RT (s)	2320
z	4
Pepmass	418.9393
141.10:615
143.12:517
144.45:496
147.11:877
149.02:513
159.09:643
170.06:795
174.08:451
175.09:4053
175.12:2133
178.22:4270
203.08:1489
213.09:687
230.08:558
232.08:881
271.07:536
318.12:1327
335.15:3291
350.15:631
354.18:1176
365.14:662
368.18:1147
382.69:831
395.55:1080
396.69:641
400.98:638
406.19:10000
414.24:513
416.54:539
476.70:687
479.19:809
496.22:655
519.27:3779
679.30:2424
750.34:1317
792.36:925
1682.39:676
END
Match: MAPDHEK(+114.04)AC(+57.02)IAC(+57.02)R
Confidence in the match: 99%
PTMs: a diglycine remnant of ubiquitin on K7, carbamidomethylation on C9 and carbamidomethylation on C12
Formula: C66H109N23O22S3
Calculated monoisotopic mass: 1671.7280 Da
Intensity explained: 62%
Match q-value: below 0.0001
Protein: DnaJ homolog subfamily C member 7 (DNAJC7, Q99615)
Protein's organism: Homo sapiens
Peak assignments:
- y1, 175.12
- y2, 335.15
- y3, 406.19
- y4, 519.27
- y5, 679.30
- y6, 750.34
- b2, 203.08
- y2-NH3, 318.12
- a2, 175.09
- internal-PD, 213.09
- internal-AC(+57.02), 232.08
- internal-PDHE, 479.19
- internal-PDHEK(+114.04)A, 792.36

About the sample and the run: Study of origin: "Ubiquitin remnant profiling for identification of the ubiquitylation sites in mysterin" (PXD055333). Sampled organism(s): Homo sapiens. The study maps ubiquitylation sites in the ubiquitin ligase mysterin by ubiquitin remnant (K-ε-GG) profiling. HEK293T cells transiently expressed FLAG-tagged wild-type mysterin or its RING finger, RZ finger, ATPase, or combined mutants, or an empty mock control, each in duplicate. Sample conditions: strain: HEK293T; material: cells; genotype: mysterin RING finger mutant (H4014N) overexpression; extract: K-ε-GG ubiquitin remnant peptide enrichment. The digesting enzyme was trypsin. Fragmentation: HCD; instrument: Orbitrap Fusion Lumos.